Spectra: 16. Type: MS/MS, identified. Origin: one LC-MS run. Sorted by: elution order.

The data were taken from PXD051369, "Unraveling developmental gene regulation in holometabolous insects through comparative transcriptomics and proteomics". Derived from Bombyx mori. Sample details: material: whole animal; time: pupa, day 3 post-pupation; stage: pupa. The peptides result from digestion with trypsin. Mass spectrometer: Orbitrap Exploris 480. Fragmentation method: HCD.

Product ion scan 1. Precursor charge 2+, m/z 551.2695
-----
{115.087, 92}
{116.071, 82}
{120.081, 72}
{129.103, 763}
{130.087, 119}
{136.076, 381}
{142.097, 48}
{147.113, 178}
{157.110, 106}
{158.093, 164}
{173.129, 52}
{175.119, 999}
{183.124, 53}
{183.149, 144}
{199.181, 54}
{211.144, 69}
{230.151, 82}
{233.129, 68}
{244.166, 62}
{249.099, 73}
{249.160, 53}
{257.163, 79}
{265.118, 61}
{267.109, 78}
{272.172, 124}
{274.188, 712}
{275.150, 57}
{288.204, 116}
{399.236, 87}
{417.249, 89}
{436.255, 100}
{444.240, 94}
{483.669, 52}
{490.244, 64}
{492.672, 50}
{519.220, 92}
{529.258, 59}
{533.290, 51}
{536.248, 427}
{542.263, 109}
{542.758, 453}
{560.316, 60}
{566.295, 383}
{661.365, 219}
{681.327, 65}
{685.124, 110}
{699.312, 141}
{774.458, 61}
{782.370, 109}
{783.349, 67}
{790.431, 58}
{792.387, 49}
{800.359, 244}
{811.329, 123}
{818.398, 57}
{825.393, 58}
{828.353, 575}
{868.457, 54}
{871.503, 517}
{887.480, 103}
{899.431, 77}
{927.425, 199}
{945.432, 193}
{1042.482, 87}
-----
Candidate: RYTDYEVR (99%)
Cleavages seen: 7 of 7 | Species: Bombyx mori | Stretches of unproven order: none
Fragment assignments:
175.119	y1
274.188	y2
828.353	b6
542.758	parent-NH3++
536.248	b4
566.295	y4
136.076	imm Y
800.359	a6
927.425	b7
945.432	y7
158.093	y1-NH3
699.312	b5
811.329	b6-NH3
782.370	y6
542.263	parent-H2O++
157.110	y1-H2O
519.220	b4-NH3
257.163	y2-NH3
899.431	a7
681.327	y5
265.118	internal YT

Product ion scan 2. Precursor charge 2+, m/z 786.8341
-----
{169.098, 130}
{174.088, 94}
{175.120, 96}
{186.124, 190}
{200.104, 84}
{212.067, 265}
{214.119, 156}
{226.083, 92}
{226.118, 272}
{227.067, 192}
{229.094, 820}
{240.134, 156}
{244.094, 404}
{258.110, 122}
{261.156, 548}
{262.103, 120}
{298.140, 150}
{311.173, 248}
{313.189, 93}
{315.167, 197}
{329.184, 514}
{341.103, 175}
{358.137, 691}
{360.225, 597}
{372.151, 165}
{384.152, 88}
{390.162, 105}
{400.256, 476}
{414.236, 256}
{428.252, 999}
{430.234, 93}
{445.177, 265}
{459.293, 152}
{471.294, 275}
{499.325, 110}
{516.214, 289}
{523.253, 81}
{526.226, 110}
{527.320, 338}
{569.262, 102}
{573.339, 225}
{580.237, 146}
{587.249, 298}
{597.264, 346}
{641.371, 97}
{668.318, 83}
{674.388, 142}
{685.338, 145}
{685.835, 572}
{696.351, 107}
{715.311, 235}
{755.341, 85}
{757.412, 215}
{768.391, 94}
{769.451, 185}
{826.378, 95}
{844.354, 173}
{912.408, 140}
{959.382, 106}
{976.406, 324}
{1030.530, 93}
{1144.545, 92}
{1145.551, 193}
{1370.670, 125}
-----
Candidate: NNEPAAPAEM(+15.99)AAQEN (90%)
Cleavages seen: 6 of 14 | Species: Bombyx mori | Stretches of unproven order: P4-A5, P7-A12, E14-N15
Fragment assignments:
229.094	b2
358.137	b3
244.094	y2-H2O
597.264	b6
976.406	y9
587.249	internal PAEM(+15.99)AA
516.214	internal PAEM(+15.99)A
445.177	internal PAEM(+15.99)
212.067	b2-NH3
311.173	internal AAPA
372.151	y3-H2O
240.134	internal PAA
298.140	internal EPA
580.237	b6-NH3
912.408	y9-CH4SO
262.103	y2
526.226	b5
959.382	y9-NH3
390.162	y3

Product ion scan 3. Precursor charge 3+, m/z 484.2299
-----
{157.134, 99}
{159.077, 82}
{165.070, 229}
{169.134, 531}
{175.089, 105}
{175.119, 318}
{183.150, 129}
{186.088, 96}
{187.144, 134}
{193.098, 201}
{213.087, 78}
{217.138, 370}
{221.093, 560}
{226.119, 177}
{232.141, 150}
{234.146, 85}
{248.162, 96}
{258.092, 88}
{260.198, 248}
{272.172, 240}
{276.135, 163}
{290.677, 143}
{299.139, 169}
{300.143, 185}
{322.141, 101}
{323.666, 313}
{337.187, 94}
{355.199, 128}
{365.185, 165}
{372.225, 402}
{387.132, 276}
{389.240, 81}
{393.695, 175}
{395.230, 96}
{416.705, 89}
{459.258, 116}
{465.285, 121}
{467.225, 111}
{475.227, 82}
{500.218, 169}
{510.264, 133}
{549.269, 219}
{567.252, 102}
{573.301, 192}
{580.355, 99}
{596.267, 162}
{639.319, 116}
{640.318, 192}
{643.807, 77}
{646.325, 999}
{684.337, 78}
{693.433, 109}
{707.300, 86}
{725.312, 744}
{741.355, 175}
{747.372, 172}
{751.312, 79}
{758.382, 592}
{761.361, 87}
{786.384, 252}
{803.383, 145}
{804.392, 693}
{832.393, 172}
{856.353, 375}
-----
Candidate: M(+15.99)QETLANHDFTK (90%)
Cleavages seen: 5 of 11 | Stretches of unproven order: M1-L5, N7-H8, T11-K12
Fragment assignments:
387.132	b3-H2O
832.393	y7
510.264	y4
248.162	y2
395.230	y3
416.705	y7++
258.092	b2-H2O
761.361	y6
643.807	y11-NH3++
Likely also present: KPGSLPIGQNSPQK/3 at m/z 484.27, with y3 372.225, y4 459.258, y5 573.301, b7 693.433, y7 758.382

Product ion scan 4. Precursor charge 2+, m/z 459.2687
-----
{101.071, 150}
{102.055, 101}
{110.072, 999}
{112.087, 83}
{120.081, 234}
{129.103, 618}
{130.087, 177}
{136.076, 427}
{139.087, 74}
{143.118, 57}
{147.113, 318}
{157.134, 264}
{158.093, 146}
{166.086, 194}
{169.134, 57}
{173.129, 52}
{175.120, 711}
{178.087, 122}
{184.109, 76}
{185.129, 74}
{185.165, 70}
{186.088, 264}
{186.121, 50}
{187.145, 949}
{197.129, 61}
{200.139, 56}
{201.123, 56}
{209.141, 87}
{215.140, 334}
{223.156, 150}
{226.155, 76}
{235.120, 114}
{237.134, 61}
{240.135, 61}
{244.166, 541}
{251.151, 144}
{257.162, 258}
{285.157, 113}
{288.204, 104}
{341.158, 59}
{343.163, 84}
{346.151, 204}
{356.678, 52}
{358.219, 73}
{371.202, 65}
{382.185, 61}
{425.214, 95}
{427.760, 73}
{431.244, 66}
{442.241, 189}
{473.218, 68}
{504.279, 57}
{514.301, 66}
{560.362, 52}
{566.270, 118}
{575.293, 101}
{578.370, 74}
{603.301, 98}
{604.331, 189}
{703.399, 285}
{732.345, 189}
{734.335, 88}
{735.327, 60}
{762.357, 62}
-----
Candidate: TLVSSSVPK (99%)
Cleavages seen: 4 of 8 | Stretches of unproven order: T1-L2, S4-V7
Fragment assignments:
187.145	a2
129.103	y1-H2O
244.166	y2
215.140	b2
147.113	y1
703.399	y7
604.331	y6
130.087	y1-NH3
226.155	y2-H2O
197.129	b2-H2O

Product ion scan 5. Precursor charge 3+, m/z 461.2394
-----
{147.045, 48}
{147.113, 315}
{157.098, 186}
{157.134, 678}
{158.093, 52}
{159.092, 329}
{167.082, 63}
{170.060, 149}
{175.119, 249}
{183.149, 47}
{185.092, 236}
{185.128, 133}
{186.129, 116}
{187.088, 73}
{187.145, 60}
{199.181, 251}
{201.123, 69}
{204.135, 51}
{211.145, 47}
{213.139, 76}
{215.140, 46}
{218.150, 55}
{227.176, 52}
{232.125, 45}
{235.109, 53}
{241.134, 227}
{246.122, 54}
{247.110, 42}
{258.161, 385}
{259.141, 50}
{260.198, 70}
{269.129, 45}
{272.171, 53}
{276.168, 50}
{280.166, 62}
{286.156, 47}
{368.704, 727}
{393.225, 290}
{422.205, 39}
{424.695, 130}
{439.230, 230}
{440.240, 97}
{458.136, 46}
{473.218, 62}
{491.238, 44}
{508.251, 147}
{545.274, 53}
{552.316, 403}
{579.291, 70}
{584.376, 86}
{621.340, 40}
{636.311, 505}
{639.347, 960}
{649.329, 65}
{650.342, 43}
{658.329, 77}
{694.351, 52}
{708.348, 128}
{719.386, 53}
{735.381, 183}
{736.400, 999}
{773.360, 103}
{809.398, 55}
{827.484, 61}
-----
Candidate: M(+15.99)GNVHGWGGPLLK (90%)
Cleavages seen: 6 of 12 | Species: Bombyx mori | Stretches of unproven order: M1-G2, N3-H5, G6-W7, G8-P10
Fragment assignments:
159.092	imm W
147.113	y1
393.225	y11+++
584.376	y6
260.198	y2
827.484	y8
187.145	y3++
491.238	b5-CH4SO

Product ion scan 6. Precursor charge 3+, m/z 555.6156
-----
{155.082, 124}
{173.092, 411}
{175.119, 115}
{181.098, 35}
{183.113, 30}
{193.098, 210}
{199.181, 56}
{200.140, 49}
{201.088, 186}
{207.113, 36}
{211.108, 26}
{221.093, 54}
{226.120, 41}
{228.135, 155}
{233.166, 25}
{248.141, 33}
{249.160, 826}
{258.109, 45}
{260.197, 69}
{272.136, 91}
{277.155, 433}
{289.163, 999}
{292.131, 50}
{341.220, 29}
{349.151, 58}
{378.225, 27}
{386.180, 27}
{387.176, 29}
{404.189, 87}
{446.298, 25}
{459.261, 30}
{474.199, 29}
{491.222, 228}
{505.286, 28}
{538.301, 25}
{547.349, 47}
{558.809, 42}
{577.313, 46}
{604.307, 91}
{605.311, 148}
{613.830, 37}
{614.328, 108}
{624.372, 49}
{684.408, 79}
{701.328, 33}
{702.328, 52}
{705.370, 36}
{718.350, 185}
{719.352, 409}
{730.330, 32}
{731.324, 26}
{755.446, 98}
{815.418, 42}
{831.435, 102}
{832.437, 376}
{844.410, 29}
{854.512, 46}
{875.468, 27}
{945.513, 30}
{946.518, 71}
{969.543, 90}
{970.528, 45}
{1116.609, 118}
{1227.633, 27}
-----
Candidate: AEGYQFDVAHTSVLK (99%)
Cleavages seen: 10 of 14 | Species: Bombyx mori | Stretches of unproven order: A1-E2, Y4-Q5, S12-V13, L14-K15
Fragment assignments:
173.092	a2
201.088	b2
1116.609	y10
614.328	y11-NH3++
755.446	y7
969.543	y9
684.408	y6
260.197	y2
349.151	internal GYQ
547.349	y5
854.512	y8
258.109	b3
558.809	y10++
613.830	y11-H2O++
1227.633	y11-NH3
378.225	y7++
446.298	y4

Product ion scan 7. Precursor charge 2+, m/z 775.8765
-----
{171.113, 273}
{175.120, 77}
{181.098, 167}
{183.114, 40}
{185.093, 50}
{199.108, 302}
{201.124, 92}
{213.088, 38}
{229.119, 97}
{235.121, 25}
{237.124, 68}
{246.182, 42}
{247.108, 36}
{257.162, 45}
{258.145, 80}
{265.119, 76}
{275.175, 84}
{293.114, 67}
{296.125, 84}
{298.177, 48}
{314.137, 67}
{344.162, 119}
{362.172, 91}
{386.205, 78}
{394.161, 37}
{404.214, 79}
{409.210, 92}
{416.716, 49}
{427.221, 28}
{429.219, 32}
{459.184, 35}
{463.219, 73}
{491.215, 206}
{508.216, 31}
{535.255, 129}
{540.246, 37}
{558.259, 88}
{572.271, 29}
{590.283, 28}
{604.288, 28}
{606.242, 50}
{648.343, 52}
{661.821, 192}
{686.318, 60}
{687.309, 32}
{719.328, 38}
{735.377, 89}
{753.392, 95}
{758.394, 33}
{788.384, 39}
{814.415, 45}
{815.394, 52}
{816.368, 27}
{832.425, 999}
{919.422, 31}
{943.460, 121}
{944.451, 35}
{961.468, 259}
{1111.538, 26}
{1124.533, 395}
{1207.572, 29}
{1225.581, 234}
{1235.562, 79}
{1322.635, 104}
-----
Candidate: IDPTYEPSLMEQK (99%)
Cleavages seen: 10 of 12 | Species: Bombyx mori | Stretches of unproven order: I1-D2, Q12-K13
Fragment assignments:
832.425	y7
1124.533	y9
199.108	internal PT
171.113	internal PT-CO
961.468	y8
1225.581	y10
491.215	internal PTYE
661.821	y11++
181.098	internal PT-H2O
535.255	y4
943.460	y8-H2O
344.162	internal PTY-H2O
1322.635	y11
229.119	b2
409.210	b4-H2O
201.124	a2
362.172	internal PTY
735.377	y6
558.259	internal PSLME
275.175	y2
296.125	internal DPT-H2O
258.145	y2-NH3
404.214	y3
386.205	y3-H2O
265.119	internal TY
237.124	internal TY-CO
293.114	internal YE
314.137	internal DPT
686.318	internal PSLMEQ
815.394	y7-NH3
648.343	y5
185.093	internal PS
416.716	y7++
298.177	a3
814.415	y7-H2O
257.162	y2-H2O
719.328	b6
213.088	internal DP
394.161	internal TYE
247.108	internal TY-H2O
944.451	y8-NH3
429.219	internal PSLM
572.271	b5-H2O
1207.572	y10-H2O
590.283	b5
604.288	y10-H2O++
427.221	b4

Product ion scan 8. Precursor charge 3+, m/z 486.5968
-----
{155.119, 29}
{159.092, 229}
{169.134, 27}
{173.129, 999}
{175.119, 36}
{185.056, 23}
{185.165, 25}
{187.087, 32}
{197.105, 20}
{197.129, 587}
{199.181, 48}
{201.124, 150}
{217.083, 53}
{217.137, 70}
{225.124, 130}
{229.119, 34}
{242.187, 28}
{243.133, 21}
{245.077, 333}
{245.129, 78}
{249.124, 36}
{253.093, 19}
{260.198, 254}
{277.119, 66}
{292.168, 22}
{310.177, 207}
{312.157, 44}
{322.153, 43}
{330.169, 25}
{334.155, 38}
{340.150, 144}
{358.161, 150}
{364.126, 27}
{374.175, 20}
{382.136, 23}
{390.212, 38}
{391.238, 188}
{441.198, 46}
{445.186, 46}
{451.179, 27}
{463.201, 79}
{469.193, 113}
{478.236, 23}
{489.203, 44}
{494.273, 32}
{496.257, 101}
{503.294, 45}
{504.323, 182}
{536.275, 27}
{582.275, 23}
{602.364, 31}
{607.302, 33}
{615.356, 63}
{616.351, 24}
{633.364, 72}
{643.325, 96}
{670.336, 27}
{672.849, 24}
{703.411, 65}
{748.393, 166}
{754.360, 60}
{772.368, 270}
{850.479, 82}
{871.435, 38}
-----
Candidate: LLEDHFTVLQSR (90%)
Cleavages seen: 8 of 11 | Stretches of unproven order: L2-D4, Q10-S11
Fragment assignments:
850.479	y7
703.411	y6
199.181	a2
503.294	y4
390.212	y3
175.119	y1
607.302	y10-H2O++
494.273	y8++
602.364	y5
672.849	y11++
Likely also present: TVEFWYK/2 at m/z 486.75, with b2 201.124, y2 310.177, b3 330.169, y3 496.257, y4 643.325, y5 772.368, y6 871.435

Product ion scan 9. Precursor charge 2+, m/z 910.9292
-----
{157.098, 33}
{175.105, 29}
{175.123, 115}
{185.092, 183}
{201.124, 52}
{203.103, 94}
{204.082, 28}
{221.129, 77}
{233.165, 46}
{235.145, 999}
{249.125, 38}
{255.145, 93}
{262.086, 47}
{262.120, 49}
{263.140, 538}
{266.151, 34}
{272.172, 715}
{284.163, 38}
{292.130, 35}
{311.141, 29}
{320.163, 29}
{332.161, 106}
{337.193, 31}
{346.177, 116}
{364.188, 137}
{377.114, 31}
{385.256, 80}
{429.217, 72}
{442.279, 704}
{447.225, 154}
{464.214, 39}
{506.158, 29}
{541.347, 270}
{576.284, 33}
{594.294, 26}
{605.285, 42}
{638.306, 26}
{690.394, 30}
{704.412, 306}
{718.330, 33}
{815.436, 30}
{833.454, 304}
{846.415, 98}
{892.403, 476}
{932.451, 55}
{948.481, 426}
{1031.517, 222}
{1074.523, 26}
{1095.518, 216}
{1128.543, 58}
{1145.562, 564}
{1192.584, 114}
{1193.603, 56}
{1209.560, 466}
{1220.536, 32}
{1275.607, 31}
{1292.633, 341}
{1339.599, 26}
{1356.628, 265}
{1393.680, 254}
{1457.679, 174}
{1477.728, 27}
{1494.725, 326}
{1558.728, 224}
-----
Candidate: YVTTFNM(+15.99)DEYVGLPR (99%)
Cleavages seen: 12 of 14 | Species: Bombyx mori | Stretches of unproven order: Y1-V2, P14-R15
Fragment assignments:
235.145	a2
272.172	y2
442.279	y4
1145.562	y10-CH4SO
263.140	b2
1209.560	y10
948.481	y8
1292.633	y11-CH4SO
1494.725	y13-CH4SO
704.412	y6
833.454	y7
541.347	y5
1356.628	y11
1393.680	y12-CH4SO
1558.728	y13
1031.517	y9-CH4SO
1095.518	y9
185.092	internal TT-H2O
1457.679	y12
447.225	b4-H2O
364.188	b3
346.177	b3-H2O
203.103	internal TT
255.145	y2-NH3
385.256	y3
221.129	internal TF-CO
201.124	internal VT
262.120	internal FN
262.086	internal NM(+15.99)
605.285	y10++
464.214	internal TTFN
249.125	internal TF
157.098	internal VG
377.114	internal NM(+15.99)D
815.436	y7-H2O
320.163	internal YVG
506.158	internal NM(+15.99)DE
594.294	b5-H2O
1339.599	y11-NH3

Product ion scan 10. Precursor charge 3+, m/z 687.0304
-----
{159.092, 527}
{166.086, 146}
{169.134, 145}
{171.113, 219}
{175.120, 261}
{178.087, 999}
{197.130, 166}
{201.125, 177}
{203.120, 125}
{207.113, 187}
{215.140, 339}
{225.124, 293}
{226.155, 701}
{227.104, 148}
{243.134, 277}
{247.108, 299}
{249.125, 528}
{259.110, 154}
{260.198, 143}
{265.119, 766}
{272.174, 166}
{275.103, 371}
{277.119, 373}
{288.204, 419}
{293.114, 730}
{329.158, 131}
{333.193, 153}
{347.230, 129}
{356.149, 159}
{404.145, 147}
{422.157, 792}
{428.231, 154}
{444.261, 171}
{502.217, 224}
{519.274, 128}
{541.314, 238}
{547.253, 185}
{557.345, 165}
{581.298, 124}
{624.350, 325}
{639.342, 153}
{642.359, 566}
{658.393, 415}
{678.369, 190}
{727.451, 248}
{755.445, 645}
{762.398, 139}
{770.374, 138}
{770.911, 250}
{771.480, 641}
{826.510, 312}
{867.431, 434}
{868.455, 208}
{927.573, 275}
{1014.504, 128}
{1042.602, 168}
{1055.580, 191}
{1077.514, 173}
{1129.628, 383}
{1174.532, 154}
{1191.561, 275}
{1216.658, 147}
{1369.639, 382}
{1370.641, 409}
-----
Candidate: RGDVLTLLNSNNKDWWK (99%)
Cleavages seen: 10 of 16 | Stretches of unproven order: R1-D3, S10-N12, K13-D14, W16-K17
Fragment assignments:
755.445	b7
642.359	b6
159.092	imm W
624.350	b6-H2O
1191.561	y9
770.911	b14++
727.451	a7
541.314	b5
1077.514	y8
428.231	b4
1174.532	y9-NH3
333.193	y2
762.398	y5
329.158	b3
519.274	y3

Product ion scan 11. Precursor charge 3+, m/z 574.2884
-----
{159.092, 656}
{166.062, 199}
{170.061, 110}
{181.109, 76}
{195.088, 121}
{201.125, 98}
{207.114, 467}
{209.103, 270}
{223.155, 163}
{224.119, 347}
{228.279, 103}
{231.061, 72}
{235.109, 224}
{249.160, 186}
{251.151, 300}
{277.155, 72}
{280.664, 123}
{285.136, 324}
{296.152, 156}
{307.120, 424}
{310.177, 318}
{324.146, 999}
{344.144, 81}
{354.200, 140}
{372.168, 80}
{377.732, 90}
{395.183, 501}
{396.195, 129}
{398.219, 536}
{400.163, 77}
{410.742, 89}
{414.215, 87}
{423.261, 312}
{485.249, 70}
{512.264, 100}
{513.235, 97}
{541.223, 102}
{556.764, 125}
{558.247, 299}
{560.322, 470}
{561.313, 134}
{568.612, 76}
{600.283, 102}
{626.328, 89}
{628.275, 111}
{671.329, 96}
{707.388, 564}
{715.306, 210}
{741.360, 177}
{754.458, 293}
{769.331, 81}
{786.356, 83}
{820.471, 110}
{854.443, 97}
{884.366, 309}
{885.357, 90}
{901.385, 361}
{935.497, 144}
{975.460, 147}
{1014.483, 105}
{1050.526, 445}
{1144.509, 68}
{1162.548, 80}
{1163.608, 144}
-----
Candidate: WHAYIDDIFHLYK (99%)
Cleavages seen: 11 of 12 | Stretches of unproven order: Y12-K13
Fragment assignments:
324.146	b2
159.092	imm W
707.388	y5
398.219	internal IFH
395.183	b3
560.322	y4
207.114	internal AY-CO
1050.526	y8
901.385	b7
285.136	internal FH
310.177	y2
423.261	y3
251.151	internal HL
558.247	b4
209.103	internal HA
235.109	internal AY
249.160	internal YI-CO
223.155	internal HL-CO
296.152	a2
935.497	y7
1163.608	y9
354.200	y5++
280.664	y4++
820.471	y6
512.264	y12+++
671.329	b5
410.742	y6++
414.215	internal HLY
786.356	b6
344.144	internal IDD
372.168	internal HAY
181.109	internal HA-CO
568.612	parent-NH3+++
277.155	internal YI
231.061	internal DD
485.249	internal HAYI

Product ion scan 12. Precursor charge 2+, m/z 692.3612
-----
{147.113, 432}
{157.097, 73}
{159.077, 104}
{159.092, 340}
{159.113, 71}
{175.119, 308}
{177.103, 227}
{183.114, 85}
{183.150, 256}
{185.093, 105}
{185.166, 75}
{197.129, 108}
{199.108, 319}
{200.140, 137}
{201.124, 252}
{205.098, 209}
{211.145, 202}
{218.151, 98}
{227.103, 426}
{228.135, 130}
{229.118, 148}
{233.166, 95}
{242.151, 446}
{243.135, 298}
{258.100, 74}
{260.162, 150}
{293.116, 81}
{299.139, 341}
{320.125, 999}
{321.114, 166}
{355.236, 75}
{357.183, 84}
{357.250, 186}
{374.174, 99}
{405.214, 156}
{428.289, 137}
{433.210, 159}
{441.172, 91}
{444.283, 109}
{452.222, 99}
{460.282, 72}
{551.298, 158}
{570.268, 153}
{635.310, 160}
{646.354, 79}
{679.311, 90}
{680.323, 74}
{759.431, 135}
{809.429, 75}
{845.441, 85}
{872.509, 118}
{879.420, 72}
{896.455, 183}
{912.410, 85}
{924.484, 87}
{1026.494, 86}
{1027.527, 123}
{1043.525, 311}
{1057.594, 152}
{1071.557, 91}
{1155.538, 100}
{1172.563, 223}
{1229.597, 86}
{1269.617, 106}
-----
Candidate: YYNALLDALAEK (85%)
Cleavages seen: 6 of 11 | Species: Bombyx mori | Stretches of unproven order: L6-A8, L9-E11
Fragment assignments:
147.113	y1
299.139	a2
1057.594	y10
759.431	y7
872.509	y8
441.172	b3
460.282	y4

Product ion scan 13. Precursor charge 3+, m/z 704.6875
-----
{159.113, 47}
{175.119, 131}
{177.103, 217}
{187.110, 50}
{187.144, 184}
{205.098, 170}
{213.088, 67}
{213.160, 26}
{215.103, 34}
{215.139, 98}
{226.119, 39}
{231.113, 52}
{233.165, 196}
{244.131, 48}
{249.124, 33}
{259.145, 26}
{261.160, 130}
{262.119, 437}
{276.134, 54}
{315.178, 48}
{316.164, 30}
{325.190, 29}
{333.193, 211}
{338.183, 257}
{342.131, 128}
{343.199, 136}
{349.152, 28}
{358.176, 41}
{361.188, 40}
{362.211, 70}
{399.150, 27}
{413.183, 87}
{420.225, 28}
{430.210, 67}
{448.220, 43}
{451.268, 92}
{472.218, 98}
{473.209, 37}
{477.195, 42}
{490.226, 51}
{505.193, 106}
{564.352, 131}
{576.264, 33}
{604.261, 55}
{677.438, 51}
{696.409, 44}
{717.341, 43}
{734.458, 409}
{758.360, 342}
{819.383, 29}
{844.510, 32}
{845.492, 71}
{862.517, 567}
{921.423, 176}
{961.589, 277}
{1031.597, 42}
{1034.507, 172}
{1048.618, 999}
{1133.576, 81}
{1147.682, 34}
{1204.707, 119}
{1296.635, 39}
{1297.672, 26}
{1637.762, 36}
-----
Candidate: IFTLPDEYVLYPAHDYR (99%)
Cleavages seen: 10 of 16 | Species: Bombyx mori | Stretches of unproven order: I1-F2, P5-E7, P12-D15
Fragment assignments:
758.360	y6
338.183	y2
233.165	a2
921.423	y7
1034.507	y8
175.119	y1
261.160	b2
342.131	internal PDE
505.193	internal PDEY
1133.576	y9
362.211	b3
604.261	internal PDEYV
1296.635	y10
1637.762	y13
819.383	y13++
Likely also present: GFGVSVQGIIIYR/2 at m/z 704.90, with b2 205.098, b3 262.119, b4 361.188, b5 448.220, y3 451.268, y4 564.352, y5 677.438, y6 734.458, y7 862.517, y8 961.589, y9 1048.618, y10 1147.682, y11 1204.707

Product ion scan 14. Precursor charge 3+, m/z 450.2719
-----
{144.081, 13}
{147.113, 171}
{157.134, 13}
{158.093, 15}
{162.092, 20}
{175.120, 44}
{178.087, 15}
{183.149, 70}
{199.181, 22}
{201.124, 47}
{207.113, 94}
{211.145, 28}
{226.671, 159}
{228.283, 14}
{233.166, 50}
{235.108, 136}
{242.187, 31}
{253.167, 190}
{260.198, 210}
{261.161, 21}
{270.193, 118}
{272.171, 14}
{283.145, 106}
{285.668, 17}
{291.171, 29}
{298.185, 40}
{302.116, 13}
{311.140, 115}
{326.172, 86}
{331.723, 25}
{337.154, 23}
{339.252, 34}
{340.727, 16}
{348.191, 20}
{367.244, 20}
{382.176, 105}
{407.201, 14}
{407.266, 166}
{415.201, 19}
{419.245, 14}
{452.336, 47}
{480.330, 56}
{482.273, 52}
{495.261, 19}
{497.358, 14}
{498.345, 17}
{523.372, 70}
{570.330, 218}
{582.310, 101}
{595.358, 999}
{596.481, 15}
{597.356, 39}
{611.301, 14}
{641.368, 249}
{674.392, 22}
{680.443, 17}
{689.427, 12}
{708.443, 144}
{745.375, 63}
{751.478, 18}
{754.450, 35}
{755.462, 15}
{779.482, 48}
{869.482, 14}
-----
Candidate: IRPIDIAYFLK (99%)
Cleavages seen: 9 of 10 | Stretches of unproven order: I1-R2
Fragment assignments:
595.358	b5
641.368	y5
570.330	y4
260.198	y2
253.167	b2-NH3
147.113	y1
407.266	y3
708.443	b6
235.108	internal AY
270.193	b2
311.140	internal YF
283.145	internal YF-CO
382.176	internal AYF
207.113	internal AY-CO
326.172	internal PID
183.149	internal PI-CO
480.330	b4
482.273	internal RPID
233.166	internal FL-CO
779.482	b7
452.336	a4
175.120	b3-H2O++
298.185	b5++
754.450	y6
339.252	a3
242.187	y2-H2O
211.145	internal PI
261.161	internal FL
367.244	b3
348.191	internal IAY
495.261	internal IAYF
680.443	a6
285.668	y4++
869.482	y7

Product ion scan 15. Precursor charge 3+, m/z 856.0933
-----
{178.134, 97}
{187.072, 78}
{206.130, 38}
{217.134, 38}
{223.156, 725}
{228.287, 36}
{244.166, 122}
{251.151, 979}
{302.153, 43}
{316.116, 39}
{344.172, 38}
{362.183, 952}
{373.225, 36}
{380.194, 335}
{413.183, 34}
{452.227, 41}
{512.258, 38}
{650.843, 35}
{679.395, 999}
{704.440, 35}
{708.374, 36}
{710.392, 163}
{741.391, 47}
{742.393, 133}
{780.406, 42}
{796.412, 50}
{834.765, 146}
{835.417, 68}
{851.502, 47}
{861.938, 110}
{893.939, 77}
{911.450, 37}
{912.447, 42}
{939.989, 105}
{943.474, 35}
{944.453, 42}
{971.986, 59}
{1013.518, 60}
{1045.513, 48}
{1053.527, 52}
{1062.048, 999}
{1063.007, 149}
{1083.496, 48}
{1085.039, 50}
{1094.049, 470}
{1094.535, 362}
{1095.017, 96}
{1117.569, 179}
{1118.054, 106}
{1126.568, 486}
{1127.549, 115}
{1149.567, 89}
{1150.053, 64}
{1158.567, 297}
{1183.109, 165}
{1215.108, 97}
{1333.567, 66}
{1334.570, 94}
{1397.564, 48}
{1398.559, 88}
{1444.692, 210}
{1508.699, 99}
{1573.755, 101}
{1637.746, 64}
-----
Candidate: HLEPFGVMGDLATTM(+15.99)RDPLFFR (90%)
Cleavages seen: 10 of 21 | Species: Bombyx mori | Stretches of unproven order: G9-D10, L11-D17, P18-R22
Fragment assignments:
679.395	y5
1062.048	y19-CH4SO++
251.151	b2
362.183	b3-H2O
223.156	a2
1126.568	y20-CH4SO++
1094.049	y19++
380.194	b3
1158.567	y20++
1183.109	y21-CH4SO++
710.392	y12-CH4SO++
834.765	parent-CH4SO+++
742.393	y12++
861.938	y15-CH4SO++
939.989	y17-CH4SO++
1215.108	y21++
1149.567	y20-H2O++
893.939	y15++
1150.053	y20-NH3++
1013.518	y18-CH4SO++
971.986	y17++
1085.039	y19-H2O++
1083.496	b10
1045.513	y18++
302.153	internal PFG
780.406	b7
944.453	b17++
912.447	b8 M+1
452.227	y3-NH3
911.450	b8
943.474	y16++

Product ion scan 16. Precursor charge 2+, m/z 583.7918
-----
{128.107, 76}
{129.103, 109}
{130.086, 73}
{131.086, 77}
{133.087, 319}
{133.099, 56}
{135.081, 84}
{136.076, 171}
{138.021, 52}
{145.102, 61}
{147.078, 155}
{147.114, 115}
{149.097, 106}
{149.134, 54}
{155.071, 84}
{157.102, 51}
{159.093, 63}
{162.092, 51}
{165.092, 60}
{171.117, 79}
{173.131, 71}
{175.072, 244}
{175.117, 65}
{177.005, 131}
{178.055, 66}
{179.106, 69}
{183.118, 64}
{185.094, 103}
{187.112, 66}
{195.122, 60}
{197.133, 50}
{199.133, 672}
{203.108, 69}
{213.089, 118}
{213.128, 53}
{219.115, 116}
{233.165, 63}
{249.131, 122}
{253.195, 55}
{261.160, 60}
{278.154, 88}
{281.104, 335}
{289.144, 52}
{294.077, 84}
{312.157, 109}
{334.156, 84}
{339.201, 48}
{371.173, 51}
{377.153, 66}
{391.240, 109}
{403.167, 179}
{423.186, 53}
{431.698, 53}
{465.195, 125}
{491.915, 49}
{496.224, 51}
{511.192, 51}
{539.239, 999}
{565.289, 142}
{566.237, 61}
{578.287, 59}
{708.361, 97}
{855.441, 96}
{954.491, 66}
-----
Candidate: DPVFWMIMK (90%)
Cleavages seen: 6 of 8 | Stretches of unproven order: D1-P2, W5-M6
Fragment assignments:
213.089	b2
147.114	y1
312.157	b3
129.103	y1-H2O
391.240	y3
185.094	a2
708.361	y5
278.154	y2
130.086	y1-NH3
954.491	y7
159.093	imm W